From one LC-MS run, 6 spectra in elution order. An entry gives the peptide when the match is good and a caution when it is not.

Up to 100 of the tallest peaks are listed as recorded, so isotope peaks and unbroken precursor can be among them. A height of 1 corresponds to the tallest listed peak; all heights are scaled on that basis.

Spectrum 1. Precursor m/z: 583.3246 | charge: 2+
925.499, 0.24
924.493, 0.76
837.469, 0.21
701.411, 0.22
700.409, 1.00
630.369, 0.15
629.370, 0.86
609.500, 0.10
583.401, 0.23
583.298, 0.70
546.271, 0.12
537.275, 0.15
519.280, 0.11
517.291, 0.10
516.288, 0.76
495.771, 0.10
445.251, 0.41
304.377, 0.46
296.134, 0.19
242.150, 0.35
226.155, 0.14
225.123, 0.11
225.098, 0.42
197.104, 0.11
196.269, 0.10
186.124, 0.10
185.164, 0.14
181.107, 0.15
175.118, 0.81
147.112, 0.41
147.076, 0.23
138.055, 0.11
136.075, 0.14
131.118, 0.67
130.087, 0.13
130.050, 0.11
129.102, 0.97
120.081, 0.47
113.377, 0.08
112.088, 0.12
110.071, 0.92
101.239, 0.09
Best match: no peptide assigned
Measured neutral mass: 1164.635 Da

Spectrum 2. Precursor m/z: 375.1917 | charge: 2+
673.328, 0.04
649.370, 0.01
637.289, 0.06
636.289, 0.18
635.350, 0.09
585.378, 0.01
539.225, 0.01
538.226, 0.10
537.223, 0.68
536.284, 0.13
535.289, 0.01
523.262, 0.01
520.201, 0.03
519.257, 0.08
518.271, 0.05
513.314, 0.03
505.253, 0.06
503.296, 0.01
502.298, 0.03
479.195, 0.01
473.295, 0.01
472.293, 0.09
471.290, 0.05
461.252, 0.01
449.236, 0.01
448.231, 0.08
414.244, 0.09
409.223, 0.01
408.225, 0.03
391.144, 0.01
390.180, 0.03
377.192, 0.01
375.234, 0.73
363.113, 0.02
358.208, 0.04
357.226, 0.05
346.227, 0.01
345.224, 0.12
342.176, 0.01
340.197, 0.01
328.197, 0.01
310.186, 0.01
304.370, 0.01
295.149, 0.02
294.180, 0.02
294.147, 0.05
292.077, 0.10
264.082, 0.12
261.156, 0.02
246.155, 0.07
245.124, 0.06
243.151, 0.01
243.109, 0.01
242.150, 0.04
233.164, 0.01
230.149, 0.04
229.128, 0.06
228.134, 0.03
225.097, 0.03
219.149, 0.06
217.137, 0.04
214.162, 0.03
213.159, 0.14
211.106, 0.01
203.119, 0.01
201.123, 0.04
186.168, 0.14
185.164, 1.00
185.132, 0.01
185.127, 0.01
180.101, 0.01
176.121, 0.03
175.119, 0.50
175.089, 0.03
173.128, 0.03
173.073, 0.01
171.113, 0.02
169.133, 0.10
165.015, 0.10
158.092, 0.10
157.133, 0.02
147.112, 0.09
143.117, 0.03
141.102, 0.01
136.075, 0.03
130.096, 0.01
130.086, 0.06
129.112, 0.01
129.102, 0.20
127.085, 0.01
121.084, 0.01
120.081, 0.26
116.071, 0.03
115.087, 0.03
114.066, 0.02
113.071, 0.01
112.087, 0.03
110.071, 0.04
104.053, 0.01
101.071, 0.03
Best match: none found
Measured neutral mass: 748.369 Da

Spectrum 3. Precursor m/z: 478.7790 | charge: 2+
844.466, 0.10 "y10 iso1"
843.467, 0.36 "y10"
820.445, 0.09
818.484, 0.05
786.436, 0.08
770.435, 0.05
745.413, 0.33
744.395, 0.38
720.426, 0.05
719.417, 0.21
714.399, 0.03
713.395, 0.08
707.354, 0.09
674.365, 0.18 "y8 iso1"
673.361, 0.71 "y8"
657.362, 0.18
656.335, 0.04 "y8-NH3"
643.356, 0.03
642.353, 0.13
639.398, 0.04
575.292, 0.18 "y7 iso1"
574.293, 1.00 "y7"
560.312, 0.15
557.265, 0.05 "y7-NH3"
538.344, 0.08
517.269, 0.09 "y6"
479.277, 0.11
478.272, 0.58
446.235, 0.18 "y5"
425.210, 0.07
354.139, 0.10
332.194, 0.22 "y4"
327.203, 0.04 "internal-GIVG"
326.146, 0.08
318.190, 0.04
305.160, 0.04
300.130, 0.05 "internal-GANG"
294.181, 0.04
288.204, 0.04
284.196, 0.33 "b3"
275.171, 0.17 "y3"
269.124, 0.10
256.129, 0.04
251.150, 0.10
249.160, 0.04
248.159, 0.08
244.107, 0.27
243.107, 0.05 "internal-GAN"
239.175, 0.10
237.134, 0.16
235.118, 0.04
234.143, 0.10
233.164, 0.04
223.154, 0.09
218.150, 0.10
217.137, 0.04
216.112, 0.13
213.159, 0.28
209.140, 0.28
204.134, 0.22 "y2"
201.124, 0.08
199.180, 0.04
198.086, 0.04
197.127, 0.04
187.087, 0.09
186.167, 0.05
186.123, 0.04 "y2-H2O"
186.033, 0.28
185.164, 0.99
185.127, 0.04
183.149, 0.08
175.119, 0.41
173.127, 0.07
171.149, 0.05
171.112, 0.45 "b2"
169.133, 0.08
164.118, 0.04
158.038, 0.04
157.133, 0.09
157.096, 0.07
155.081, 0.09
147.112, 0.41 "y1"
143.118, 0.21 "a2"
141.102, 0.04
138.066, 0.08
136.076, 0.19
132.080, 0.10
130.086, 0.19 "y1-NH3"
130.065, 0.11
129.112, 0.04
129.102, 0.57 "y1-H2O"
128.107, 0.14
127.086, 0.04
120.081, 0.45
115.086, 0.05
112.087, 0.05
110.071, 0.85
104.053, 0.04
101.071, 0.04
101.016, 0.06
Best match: IGIVGANGAGK (99%)
Modifications: none; Share of listed intensity explained: 37%; Bonds covered: 10 of 10; Measured neutral mass: 955.543 Da; Stretches of unproven order: none

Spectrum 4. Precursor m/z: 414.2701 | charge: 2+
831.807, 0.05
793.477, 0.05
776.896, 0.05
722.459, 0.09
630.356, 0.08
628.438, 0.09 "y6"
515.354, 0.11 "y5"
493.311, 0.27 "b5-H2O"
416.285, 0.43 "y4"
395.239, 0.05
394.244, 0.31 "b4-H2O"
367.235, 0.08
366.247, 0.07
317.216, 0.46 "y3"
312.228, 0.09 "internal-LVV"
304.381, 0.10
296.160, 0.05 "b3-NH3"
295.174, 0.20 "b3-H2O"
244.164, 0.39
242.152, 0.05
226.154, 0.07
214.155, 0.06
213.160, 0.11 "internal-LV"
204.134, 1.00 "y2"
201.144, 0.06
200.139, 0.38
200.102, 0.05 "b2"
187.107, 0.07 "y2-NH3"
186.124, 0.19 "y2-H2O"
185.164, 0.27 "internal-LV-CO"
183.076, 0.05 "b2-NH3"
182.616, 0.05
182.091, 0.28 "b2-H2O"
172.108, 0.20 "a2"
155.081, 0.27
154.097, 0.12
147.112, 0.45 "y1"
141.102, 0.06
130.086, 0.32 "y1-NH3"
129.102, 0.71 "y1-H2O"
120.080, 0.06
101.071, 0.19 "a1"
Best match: QALVVLGK (98%)
Modifications: none; Share of listed intensity explained: 73%; Bonds covered: 6 of 7; Protein match: Mei2-like C-terminal RNA recognition motif domain-containing protein (PCOR1329_LOCUS63463, A0ABN9W2J1); Measured neutral mass: 826.526 Da; Stretches of unproven order: Q1-A2

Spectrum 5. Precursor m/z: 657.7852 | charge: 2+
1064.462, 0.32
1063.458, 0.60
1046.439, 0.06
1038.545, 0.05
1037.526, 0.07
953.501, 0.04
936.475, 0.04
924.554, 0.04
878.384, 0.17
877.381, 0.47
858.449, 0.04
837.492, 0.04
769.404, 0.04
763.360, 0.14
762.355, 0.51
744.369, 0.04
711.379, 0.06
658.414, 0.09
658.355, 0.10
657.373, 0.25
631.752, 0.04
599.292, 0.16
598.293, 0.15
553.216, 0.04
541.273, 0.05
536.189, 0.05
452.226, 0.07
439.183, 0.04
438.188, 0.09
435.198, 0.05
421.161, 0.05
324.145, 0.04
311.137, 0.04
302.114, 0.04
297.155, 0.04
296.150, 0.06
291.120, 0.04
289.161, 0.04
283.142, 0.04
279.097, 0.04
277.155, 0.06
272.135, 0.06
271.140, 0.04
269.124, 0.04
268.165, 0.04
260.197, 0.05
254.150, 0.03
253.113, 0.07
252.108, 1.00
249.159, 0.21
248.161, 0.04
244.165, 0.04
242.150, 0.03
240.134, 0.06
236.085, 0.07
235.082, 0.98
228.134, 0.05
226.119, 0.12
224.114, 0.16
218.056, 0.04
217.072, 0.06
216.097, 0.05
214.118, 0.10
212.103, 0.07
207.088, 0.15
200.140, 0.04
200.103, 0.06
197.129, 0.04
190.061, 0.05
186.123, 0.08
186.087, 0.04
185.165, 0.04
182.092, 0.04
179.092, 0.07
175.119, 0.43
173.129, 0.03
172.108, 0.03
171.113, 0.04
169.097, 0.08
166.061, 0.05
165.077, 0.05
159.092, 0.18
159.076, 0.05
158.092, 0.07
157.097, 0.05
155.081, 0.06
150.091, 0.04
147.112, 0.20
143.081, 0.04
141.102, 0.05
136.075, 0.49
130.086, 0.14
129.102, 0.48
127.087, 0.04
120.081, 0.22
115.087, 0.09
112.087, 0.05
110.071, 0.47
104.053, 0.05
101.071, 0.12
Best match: no reliable match
Measured neutral mass: 1313.556 Da

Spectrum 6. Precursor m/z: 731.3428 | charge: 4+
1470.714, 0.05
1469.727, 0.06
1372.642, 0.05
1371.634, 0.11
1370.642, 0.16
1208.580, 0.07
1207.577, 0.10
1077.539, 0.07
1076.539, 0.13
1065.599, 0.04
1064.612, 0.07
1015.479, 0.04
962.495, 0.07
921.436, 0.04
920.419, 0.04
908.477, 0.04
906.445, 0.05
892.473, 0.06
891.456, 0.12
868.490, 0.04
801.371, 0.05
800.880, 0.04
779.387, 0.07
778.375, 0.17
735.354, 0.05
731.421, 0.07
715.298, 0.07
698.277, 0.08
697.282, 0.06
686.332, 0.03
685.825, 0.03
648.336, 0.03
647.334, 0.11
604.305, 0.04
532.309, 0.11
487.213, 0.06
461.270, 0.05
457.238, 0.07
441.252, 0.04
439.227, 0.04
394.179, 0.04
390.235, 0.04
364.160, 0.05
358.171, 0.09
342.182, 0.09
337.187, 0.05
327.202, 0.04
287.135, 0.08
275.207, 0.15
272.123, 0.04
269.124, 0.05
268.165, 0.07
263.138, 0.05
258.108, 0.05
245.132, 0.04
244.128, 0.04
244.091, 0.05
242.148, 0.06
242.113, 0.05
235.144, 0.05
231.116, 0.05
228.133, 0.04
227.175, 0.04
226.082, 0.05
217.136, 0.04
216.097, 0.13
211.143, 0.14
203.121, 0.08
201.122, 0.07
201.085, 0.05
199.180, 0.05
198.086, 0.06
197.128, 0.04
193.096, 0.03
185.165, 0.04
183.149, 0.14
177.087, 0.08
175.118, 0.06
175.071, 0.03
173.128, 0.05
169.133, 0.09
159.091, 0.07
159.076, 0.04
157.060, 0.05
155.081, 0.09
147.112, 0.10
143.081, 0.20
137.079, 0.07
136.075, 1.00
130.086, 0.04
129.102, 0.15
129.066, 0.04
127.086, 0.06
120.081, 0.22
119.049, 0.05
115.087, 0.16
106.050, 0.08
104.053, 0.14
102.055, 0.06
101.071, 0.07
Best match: unidentified
Measured neutral mass: 2921.342 Da

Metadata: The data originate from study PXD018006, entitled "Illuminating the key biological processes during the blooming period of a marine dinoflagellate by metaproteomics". Sample from Prorocentrum donghaiense. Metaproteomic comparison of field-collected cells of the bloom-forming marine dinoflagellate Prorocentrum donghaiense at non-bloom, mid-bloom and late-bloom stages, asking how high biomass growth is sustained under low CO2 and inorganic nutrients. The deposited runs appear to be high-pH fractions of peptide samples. Experimental condition: material: cells (field phytoplankton); setting: coastal sea, dinoflagellate bloom area; extract: tryptic peptides, high-pH reversed-phase fraction. Protease used: trypsin. Which instrument and fragmentation? Q Exactive HF and HCD.